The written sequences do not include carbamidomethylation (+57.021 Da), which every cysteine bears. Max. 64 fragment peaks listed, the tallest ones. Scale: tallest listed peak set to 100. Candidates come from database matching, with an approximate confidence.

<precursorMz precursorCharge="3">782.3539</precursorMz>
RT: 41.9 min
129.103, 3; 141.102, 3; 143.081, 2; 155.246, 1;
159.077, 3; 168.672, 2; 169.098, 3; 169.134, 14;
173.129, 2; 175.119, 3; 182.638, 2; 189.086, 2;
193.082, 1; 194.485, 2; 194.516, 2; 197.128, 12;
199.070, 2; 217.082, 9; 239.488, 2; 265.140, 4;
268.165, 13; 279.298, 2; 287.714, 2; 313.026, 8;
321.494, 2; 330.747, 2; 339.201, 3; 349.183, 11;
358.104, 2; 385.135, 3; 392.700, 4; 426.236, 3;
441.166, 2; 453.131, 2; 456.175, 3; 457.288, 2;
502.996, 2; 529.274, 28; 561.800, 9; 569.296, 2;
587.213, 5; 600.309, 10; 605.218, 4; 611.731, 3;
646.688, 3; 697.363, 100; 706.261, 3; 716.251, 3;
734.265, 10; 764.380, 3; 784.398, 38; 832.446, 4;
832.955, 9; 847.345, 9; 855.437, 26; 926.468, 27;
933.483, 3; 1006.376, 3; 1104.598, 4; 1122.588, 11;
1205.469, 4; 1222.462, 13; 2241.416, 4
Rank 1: SEGEAMEICSEPVAASPAPAGER
Confidence: confident, 99%
Error: +3.7 ppm | Share of listed intensity explained: 79% | Cleavages seen: 12 of 22 | Precursor neutral mass: 2344.040 Da | Order not shown by the fragments: S1-E2, G3-M6, C9-E11, P12-V13, P19-E22
Marked peaks:
141.102 → PA-CO internal
143.081 → AA internal
159.077 → AS internal
169.098 → PA internal
169.134 → PV-CO internal
175.119 → y(1)
189.086 → a(2)
197.128 → PV internal
199.070 → b(2)-H2O
217.082 → b(2)
265.140 → y(5)^2
268.165 → PVA internal
339.201 → PVAA internal
349.183 → y(7)^2
385.135 → b(4)-H2O
392.700 → y(8)^2
426.236 → PVAAS internal
456.175 → b(5)-H2O
529.274 → y(5)
561.800 → y(12)^2
587.213 → b(6)-H2O
600.309 → y(6)
605.218 → b(6)
697.363 → y(7)
716.251 → b(7)-H2O
734.265 → b(7)
784.398 → y(8)
847.345 → b(8)
855.437 → y(9)
926.468 → y(10)
1122.588 → y(12)

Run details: The sample under study is from Homo sapiens. The digesting enzyme was trypsin. The spectra were recorded with HCD fragmentation.